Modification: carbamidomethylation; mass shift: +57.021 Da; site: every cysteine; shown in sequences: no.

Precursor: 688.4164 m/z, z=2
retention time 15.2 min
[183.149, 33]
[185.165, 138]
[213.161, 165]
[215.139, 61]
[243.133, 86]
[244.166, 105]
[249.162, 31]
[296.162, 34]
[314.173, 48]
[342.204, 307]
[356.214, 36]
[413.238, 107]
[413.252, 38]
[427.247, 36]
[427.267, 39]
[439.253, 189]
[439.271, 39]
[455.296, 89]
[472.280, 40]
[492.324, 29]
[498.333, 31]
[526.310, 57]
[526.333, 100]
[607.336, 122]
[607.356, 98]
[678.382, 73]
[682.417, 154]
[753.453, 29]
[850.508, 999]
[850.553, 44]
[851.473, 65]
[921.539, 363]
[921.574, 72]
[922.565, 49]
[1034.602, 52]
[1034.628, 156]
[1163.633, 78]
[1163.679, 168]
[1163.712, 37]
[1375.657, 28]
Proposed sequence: VIEIAPAPILDPK
Reliability: 99%
Modified residues: none
Molecular formula: C65H110N14O18
Theoretical neutral mass: 1374.8123 Da
Explained intensity: 69%
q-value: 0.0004
Residues whose order the peaks leave open: V1-I2, P8-I9, L10-D11, P12-K13
Interpreted peaks: y2+ 244.166, y4+ 472.280, y6+ 682.417, y7+ 753.453, y8+ 850.508, y9+ 921.539, y10+ 1034.628, y11+ 1163.679, b2+ 213.161, b3+ 342.204, a2+ 185.165, IE-CO internal 215.139, IE internal 243.133, EIA-H2O internal 296.162, EIA internal 314.173, PILD internal 439.253, PAPIL internal 492.324

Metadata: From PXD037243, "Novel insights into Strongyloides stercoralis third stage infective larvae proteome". Sample organism: Strongyloides stercoralis. Recorded for this sample: material: infective third-stage larvae (iL3); time: 3 days agar plate culture; extract: RapiGest SF in TEAB lysate, tryptic digest. Peptides were generated by digestion with trypsin. The measurements were made on TripleTOF 5600.